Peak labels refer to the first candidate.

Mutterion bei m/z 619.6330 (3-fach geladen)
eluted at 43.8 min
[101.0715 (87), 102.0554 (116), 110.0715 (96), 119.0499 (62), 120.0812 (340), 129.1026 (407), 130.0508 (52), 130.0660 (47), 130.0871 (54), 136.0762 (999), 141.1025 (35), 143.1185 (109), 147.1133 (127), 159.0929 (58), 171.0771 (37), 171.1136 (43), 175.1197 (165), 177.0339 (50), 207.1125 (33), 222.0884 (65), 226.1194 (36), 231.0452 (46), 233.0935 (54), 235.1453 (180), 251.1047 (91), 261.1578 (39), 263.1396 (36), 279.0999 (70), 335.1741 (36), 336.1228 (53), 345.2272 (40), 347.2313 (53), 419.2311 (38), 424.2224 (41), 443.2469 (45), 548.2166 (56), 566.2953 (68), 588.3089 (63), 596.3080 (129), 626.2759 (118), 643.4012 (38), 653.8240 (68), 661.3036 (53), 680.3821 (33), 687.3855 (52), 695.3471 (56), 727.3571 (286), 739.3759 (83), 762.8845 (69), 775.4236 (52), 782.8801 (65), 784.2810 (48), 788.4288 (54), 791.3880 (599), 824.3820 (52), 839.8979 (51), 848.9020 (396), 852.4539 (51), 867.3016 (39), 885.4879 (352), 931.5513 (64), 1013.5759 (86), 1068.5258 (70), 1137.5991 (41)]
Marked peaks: y1 147.1133; y2 261.1578; y3 424.2224; y5 626.2759; y6 739.3759; y7 852.4539; y9 1068.5258; b5 548.2166; b6 661.3036; y1-H2O 129.1026; y1-NH3 130.0871; Imm-Q 101.0715; Imm-E 102.0554; Imm-Y 136.0762
Best hit: NM[Oxidation]GTQIQSEIISDYNK 99%
Mods: oxidation on M2
Elemental formula: C77H125N21O30S
Matched intensity: 33%
Source protein: Large ribosomal subunit protein mL53 (MRPL44, P19956)
Protein positions: 36-51
Protein's organism: Saccharomyces cerevisiae
Neutral mass: 1855.877 Da

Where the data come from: The sample was prepared from Saccharomyces cerevisiae. Sample details: material: mitochondria; genotype: fmp40 deletion; method: Orbitrap Exploris 480, DDA positive mode. The proteins were cleaved with trypsin. Fragmentation was carried out by HCD.